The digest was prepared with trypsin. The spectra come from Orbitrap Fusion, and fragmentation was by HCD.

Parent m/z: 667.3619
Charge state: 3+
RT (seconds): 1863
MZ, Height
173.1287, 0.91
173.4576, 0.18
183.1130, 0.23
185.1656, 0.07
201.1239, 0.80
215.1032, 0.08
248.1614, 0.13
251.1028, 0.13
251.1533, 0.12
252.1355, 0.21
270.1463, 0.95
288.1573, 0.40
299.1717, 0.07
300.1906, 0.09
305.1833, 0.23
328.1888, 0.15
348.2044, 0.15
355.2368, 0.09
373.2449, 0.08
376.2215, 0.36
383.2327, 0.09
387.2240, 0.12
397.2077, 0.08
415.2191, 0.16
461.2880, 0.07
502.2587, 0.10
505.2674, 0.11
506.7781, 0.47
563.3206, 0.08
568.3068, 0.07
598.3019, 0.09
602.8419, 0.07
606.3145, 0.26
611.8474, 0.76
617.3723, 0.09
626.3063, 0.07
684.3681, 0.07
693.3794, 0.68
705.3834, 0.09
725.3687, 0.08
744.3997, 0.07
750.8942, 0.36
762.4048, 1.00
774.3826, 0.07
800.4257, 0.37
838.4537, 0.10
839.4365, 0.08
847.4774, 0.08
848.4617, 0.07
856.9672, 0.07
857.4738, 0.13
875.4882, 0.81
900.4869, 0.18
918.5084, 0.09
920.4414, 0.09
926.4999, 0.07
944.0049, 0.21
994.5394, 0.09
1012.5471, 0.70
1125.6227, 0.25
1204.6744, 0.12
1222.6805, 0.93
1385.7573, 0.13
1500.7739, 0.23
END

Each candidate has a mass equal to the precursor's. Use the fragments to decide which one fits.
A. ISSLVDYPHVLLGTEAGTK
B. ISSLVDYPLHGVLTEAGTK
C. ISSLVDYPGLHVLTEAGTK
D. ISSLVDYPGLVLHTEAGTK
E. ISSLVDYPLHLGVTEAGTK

The answer is ISSLVDYPLHLGVTEAGTK, option E. Match counts for b and y ions: 20 for A, 23 for B, 20 for C, 20 for D and 25 for E.

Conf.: high
Identified fragments: 173.1287 is a2; 183.1130 is b2-H2O; 201.1239 is b2; 215.1032 is int VD; 248.1614 is y2; 251.1533 is int LH; 270.1463 is b3-H2O; 288.1573 is b3; 305.1833 is y3; 328.1888 is int LVD; 348.2044 is int PLH; 376.2215 is y4; 383.2327 is b4-H2O; 387.2240 is int SSLV; 415.2191 is int SLVD; 461.2880 is int PLHL; 505.2674 is y5; 506.7781 is y10²⁺; 563.3206 is y11²⁺; 602.8419 is y12-H2O²⁺; 606.3145 is y6; 611.8474 is y12²⁺; 684.3681 is y13-H2O²⁺; 693.3794 is y13²⁺; 705.3834 is y7; 744.3997 is y8-H2O; 750.8942 is y14²⁺; 762.4048 is y8; 800.4257 is y15²⁺; 848.4617 is b16²⁺; 856.9672 is y16²⁺; 857.4738 is y9-H2O; 875.4882 is y9; 900.4869 is y17²⁺; 944.0049 is y18²⁺; 994.5394 is y10-H2O; 1012.5471 is y10; 1125.6227 is y11; 1204.6744 is y12-H2O; 1222.6805 is y12; 1385.7573 is y13; 1500.7739 is y14